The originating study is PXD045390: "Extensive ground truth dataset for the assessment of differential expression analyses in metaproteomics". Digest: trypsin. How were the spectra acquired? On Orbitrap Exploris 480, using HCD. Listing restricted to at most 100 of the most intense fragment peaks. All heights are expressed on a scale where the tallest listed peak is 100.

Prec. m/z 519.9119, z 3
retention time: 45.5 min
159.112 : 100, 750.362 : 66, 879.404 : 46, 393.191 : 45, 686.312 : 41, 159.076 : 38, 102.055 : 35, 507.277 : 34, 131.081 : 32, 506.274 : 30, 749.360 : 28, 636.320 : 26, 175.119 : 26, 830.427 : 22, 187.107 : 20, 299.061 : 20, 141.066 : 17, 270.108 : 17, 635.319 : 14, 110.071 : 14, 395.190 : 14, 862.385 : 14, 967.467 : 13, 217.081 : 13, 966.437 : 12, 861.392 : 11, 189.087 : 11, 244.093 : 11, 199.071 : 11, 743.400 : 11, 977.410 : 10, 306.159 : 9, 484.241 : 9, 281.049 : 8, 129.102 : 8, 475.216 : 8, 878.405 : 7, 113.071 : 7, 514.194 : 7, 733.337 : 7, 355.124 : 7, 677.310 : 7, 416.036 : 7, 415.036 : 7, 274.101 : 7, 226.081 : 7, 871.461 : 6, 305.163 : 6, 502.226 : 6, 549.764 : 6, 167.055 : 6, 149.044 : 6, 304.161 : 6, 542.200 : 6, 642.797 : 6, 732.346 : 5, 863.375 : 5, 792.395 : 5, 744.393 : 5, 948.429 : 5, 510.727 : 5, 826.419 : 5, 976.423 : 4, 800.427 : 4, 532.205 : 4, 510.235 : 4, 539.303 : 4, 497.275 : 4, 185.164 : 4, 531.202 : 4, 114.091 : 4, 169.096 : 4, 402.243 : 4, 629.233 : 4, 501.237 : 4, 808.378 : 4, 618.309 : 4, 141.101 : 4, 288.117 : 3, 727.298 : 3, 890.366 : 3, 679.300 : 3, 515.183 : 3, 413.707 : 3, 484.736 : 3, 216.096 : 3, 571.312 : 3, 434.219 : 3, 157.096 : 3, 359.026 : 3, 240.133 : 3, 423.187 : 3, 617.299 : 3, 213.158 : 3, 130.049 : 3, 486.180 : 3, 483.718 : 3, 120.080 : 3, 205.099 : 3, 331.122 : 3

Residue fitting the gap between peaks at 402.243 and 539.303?
Observed difference: 137.060. Matching residue: histidine (H). Residue mass: 137.059.

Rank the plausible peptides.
{"SVSGEMHSGFHNLR": "confident, 99%"}

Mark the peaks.
175.119 = y1 +R | 402.243 = y3 +NL | 539.303 = y4 +H | 743.400 = y6 +GF | 830.427 = y7 +S | 484.241 = y8 2+ +H | 549.764 = y9 2+ +M | 642.797 = y11 2+ +GE | 686.312 = y12 2+ +S | 187.107 = b2 +SV | 677.310 = y12-H2O 2+ | 169.096 = b2-H2O | 159.112 = a2 | 274.101 = int(SGE) | 102.055 = immonium E | 110.071 = immonium H | 120.080 = immonium F
Probably mixed in: ASENELSMR/2 at m/z 518.74, with 159.076 = b2 | 288.117 = b3 | 306.159 = y2 | 393.191 = y3 | 506.274 = y4 | 531.202 = b5 | 635.319 = y5 | 749.360 = y6 | 878.405 = y7